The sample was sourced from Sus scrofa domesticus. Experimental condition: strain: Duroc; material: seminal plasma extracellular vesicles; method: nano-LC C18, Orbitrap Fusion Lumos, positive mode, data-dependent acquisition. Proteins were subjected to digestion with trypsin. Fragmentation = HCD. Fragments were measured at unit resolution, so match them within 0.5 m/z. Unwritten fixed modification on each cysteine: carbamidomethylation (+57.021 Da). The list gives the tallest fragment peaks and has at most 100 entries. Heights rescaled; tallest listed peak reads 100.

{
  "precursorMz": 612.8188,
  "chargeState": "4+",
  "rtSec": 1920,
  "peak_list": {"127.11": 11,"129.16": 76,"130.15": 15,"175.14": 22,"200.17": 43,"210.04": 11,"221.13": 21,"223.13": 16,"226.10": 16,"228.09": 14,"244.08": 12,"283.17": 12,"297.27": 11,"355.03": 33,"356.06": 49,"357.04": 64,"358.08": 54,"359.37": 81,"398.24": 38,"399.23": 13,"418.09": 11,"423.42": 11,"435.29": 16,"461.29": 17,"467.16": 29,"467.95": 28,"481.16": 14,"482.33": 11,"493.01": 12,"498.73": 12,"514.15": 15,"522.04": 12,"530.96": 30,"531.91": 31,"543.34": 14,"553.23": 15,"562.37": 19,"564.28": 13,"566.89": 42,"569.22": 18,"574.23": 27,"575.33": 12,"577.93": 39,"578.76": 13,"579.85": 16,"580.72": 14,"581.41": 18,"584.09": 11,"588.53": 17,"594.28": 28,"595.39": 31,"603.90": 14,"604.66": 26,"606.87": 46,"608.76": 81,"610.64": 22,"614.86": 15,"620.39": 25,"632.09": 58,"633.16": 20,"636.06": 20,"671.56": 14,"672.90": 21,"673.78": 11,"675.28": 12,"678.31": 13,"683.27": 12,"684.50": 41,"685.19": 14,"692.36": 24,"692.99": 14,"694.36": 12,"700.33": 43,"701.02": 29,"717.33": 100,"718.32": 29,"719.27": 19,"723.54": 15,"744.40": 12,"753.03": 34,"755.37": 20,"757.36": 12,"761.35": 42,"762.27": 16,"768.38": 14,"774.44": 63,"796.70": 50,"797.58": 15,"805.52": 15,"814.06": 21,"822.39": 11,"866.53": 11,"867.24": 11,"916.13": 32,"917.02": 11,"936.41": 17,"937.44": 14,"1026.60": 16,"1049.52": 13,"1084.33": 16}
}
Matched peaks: [(175.14, "y1"), (228.09, "b5++"), (283.17, "b3"), (359.37, "y6++"), (398.24, "b4"), (399.23, "b4 isotope"), (435.29, "y3"), (530.96, "y9++"), (620.39, "y5"), (632.09, "y11++"), (675.28, "b7"), (684.50, "y18+++"), (700.33, "y12++"), (717.33, "y6"), (718.32, "y6 isotope"), (774.44, "y21+++"), (814.06, "y14++"), (822.39, "b8"), (866.53, "b16++"), (916.13, "y16++"), (936.41, "b9"), (1049.52, "b10")]
Suggested sequence: KGPN(deam)GYGFNLHSDKSKPGQFIR (strong)
PTMs: deamidation on N4; Molecular formula: C110H166N32O32; Cleavages seen: 15 of 21; Measured neutral mass: 2447.246 Da